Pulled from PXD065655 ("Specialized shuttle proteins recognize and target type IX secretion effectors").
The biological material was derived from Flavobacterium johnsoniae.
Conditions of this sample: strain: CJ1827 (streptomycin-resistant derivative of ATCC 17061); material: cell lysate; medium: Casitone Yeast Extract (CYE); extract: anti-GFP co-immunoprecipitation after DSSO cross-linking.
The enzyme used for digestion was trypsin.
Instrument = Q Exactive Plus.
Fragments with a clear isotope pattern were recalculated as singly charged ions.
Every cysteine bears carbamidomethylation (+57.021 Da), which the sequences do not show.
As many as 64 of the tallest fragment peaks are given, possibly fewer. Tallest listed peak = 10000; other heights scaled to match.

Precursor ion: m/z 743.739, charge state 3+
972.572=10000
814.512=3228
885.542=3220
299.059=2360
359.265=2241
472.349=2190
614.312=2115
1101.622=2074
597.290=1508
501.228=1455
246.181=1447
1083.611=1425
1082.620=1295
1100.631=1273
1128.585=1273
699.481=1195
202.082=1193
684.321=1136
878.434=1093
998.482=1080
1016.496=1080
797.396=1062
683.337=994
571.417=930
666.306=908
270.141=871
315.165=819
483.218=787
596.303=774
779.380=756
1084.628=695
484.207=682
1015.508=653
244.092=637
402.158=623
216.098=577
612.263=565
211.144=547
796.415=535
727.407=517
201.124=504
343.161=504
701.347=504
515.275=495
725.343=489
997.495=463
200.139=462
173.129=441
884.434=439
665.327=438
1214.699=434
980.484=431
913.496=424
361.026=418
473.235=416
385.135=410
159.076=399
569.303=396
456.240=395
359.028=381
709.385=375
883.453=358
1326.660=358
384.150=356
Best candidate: VGNTELSISNLQSADQVLLVK via the M+1 peak
Match confidence: 85%
Other candidates: other [15%]
Formula: C96H166N26O34
Monoisotopic mass: 2227.2060 Da
Explained intensity: 74%
Bond coverage: 13 of 20
Protein's organism: Flavobacterium johnsoniae
Measured neutral mass: 2228.195 Da (M+1 peak)
What each peak is:
ion	m/z
internal-SA	159.08
internal-LS-CO	173.13
internal-LS	201.12
internal-SN	202.08
internal-NT	216.10
internal-DQ	244.09
y2	246.18
internal-ISN	315.17
internal-DQV	343.16
y3	359.27
internal-GNTE	402.16
y4	472.35
a5	473.24
b5-H2O	483.22
b5-NH3	484.21
b5	501.23
y5	571.42
b6-H2O	596.30
b6-NH3	597.29
b6	614.31
b7-H2O	683.34
b7-NH3	684.32
y6	699.48
b7	701.35
b8-H2O	796.42
b8-NH3	797.40
y7	814.51
b9-H2O	883.45
b9-NH3	884.43
y8	885.54
y9	972.57
b10-H2O	997.50
b10-NH3	998.48
b10	1015.51
y10-H2O	1082.62
y10-NH3	1083.61
y10	1100.63
b11	1128.59
b13-NH3	1326.66